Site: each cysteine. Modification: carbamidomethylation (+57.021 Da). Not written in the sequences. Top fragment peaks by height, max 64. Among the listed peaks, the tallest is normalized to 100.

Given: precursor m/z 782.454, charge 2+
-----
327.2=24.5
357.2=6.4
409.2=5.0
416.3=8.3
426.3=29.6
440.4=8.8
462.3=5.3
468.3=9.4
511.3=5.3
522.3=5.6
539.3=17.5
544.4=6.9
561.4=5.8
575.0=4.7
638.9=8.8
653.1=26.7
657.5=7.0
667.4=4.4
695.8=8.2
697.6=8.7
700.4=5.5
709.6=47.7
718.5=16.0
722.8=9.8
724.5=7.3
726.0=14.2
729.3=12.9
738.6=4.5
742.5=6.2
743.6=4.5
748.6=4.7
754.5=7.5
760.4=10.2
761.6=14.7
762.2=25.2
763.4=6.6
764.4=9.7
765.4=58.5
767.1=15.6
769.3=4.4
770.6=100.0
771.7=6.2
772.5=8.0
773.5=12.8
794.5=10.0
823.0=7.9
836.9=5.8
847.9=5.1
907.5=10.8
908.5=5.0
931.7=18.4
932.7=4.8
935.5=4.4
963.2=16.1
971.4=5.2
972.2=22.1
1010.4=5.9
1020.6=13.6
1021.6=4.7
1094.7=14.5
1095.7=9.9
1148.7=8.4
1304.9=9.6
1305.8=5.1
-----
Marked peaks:
y4: 416.3
y5 +K: 544.4
y6 +L: 657.5
y7 +H: 794.5
y8 +H: 931.7
y9 +Y: 1094.7
y12(2+) +AEV: 697.6
y13(2+) +G: 726.0
b7: 770.6
b8 +H: 907.5
b9 +L: 1020.6
b10 +K: 1148.7
b13(2+) +GVI: 709.6
a7: 742.5
b12(2+) or y11-H2O(2+): 653.1
b12 or y11-H2O: 1304.9
p-H2O(2+): 773.5
b7 isotope: 771.7
b8 isotope: 908.5
y8 isotope: 932.7
b9 isotope: 1021.6
y9 isotope: 1095.7
Peptide call: IGAEVYHHLKGVIK (99%)
PTMs: none | Backbone bonds with an ion: 9 of 13 | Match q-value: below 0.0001 | From protein: Beta-enolase (Eno3, P21550) | Organism: Mus musculus | Observed mass: 1562.893 Da

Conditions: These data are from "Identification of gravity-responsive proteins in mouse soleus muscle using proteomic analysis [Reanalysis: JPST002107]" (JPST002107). The biological material was derived from Mus musculus. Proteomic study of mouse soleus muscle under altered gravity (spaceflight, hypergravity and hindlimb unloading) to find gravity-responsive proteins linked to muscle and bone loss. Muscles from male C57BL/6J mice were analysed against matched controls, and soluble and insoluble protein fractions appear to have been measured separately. The sample: strain: C57BL/6J; material: soleus muscle; treatment: hypergravity. Proteins were digested with trypsin. Which instrument? LTQ Orbitrap Elite. Fragment tolerance: 0.5 m/z.